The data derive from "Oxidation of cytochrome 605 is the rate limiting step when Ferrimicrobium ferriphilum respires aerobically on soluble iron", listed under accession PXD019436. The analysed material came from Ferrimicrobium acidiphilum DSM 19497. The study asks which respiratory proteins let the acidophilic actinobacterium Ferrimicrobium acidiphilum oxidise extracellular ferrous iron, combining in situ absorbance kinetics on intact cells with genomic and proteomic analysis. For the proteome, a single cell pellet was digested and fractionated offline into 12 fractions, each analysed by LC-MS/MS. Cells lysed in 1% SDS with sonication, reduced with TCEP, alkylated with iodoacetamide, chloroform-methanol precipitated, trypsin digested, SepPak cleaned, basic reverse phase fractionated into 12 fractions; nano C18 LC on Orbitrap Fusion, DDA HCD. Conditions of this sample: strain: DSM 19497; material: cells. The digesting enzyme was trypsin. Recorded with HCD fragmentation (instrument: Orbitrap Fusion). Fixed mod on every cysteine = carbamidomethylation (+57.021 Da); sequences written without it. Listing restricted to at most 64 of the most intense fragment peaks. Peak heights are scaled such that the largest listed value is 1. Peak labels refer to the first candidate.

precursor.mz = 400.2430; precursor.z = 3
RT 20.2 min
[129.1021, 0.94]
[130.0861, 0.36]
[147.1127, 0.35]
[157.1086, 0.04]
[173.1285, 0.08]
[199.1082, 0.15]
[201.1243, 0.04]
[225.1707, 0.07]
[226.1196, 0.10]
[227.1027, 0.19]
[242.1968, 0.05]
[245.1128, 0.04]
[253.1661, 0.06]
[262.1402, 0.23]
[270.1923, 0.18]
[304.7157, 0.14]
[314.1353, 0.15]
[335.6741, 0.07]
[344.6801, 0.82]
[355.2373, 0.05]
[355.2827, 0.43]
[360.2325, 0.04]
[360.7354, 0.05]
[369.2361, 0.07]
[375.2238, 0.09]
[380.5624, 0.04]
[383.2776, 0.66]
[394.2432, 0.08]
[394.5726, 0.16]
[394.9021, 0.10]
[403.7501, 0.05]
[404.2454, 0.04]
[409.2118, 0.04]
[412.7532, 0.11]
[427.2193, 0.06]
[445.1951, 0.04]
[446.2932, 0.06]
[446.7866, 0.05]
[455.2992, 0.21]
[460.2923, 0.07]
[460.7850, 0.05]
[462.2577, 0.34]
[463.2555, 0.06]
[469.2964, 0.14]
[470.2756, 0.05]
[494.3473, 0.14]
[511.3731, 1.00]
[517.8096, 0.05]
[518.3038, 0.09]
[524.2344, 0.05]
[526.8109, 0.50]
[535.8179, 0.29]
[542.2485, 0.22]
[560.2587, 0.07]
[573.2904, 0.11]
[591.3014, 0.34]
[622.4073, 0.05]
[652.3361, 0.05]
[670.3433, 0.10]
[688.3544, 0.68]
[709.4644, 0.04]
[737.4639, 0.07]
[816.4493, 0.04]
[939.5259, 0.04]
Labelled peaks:
147.11 y1 +K
262.14 y2 +D
375.22 y3 +L
462.26 y4 +S
591.30 y5 +E
688.35 y6 +P
344.68 y6++
816.45 y7 +K
270.19 b2 +RL
383.28 b3 +L
511.37 b4 +K
304.72 b5++ +P
737.46 b6 +E
369.24 b6++
412.75 b7++ +S
469.30 b8++ +L
526.81 b9++ +D
129.10 y1-H2O
130.09 y1-NH3
245.11 y2-NH3
573.29 y5-H2O
670.34 y6-H2O
335.67 y6-H2O++
253.17 b2-NH3
494.35 b4-NH3
360.23 b6-H2O++
403.75 b7-H2O++
404.25 b7-NH3++
460.29 b8-H2O++
460.79 b8-NH3++
517.81 b9-H2O++
518.30 b9-NH3++
242.20 a2
355.28 a3
394.24 precursor-H2O+++
394.57 precursor-NH3+++
173.13 int. SL-CO
199.11 int. PE-CO
201.12 int. SL
227.10 int. PE
314.14 int. PES
427.22 int. PESL
445.20 int. ESLD
542.25 int. PESLD
Possible identities:
  RLLKPESLDK [99%]
Modifications: none
Formula: C53H95N15O16
Cleavages seen: 8 of 9
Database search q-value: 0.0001
Protein match: Inner membrane protein YghB (yghB2, A0A0D8FX90)
Neutral mass: 1197.707 Da
Order not shown by the fragments: R1-L2